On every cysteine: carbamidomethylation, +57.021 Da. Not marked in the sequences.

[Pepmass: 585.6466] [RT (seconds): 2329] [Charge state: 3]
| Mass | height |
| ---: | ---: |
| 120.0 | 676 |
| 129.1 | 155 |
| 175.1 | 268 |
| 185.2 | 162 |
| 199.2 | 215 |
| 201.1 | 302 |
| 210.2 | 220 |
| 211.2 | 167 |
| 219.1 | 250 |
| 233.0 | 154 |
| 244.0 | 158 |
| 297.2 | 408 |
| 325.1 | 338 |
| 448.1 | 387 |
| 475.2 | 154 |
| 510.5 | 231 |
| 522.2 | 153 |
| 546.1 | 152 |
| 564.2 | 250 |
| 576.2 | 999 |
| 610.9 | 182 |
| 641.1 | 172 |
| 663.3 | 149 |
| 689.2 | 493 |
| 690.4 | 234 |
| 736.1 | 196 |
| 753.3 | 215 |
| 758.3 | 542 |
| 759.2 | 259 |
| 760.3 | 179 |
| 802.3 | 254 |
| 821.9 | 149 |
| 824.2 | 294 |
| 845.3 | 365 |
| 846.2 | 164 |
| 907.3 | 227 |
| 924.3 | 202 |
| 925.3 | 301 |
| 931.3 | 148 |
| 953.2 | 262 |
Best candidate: WNEPLIAELLQCIR
Reliability: 0.99
Modified residues: only the fixed ones
Monoisotopic mass: 1753.9185 Da
Mass error: -0.3 ppm
Intensity explained: 32%
Bond coverage: 8 of 13
Source protein: E3 ubiquitin-protein ligase listerin (Ltn1, Q9VW09)
Position in protein: 1006-1019
Organism: Drosophila melanogaster
Annotation: 175.1 (y1); 448.1 (y3); 576.2 (y4); 663.3 (y11^2); 689.2 (y5); 753.3 (b6); 802.3 (y6); 824.2 (b7); 931.3 (y7); 953.2 (b8)

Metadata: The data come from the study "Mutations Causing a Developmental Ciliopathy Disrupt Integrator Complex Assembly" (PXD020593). Species in the dataset: Drosophila melanogaster and Homo sapiens. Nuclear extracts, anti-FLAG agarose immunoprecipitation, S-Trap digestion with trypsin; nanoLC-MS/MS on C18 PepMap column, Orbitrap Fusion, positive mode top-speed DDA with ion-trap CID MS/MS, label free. Sample conditions: strain: S2. enzyme=trypsin. Instrument | Orbitrap Fusion. Fragments were measured at unit resolution, so match them within 0.5 m/z.